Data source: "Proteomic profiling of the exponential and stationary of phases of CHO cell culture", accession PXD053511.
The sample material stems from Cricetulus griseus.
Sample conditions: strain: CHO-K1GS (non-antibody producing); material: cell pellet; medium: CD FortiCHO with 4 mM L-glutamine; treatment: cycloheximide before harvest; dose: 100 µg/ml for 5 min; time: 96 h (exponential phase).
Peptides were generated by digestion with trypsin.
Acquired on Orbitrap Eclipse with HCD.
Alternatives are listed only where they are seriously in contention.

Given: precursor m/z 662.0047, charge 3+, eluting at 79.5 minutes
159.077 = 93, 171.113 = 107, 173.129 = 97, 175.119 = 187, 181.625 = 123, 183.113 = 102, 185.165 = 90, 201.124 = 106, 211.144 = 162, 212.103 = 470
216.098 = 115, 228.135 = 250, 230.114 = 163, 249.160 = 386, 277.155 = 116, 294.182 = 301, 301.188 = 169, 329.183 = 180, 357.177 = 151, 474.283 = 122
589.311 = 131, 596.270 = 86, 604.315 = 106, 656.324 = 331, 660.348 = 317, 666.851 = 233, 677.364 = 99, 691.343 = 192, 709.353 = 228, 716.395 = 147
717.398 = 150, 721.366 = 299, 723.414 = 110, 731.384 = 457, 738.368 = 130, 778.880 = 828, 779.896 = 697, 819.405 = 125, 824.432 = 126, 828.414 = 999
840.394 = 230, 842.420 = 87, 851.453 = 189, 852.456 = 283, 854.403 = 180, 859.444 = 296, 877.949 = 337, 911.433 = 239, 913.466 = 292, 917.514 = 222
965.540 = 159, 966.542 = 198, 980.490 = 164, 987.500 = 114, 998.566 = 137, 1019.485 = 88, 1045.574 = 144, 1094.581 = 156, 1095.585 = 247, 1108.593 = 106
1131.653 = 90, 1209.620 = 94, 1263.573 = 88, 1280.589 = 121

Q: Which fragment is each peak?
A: 294.18 y2+ +FK; 738.37 y6+; 851.45 y7+ +L; 980.49 y8+ +E; 1108.59 y9+ +K; 721.37 y12++ +GEF; 778.88 y13++ +N[+0.9840]; 828.41 y14++ +V; 877.95 y15++ +V; 913.47 y16++ +A; 159.08 b2+ +GT; 230.11 b3+ +A; 329.18 b4+ +V; 277.16 y2-NH3+; 819.41 y14-H2O++; 212.10 b3-H2O+; 301.19 a4+; 656.32 precursor-NH3+++; 171.11 internal AV; 173.13 internal LS-CO; 183.11 internal LS-H2O; 201.12 internal LS

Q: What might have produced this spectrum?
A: GTAVVN[+0.9840]GEFKELSLEDFK
Probability: 0.99
Next best: nothing close

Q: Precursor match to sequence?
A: We calculate m/z 662.0018, so the error is +4.3 ppm.

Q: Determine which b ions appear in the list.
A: b2, b3 and b4.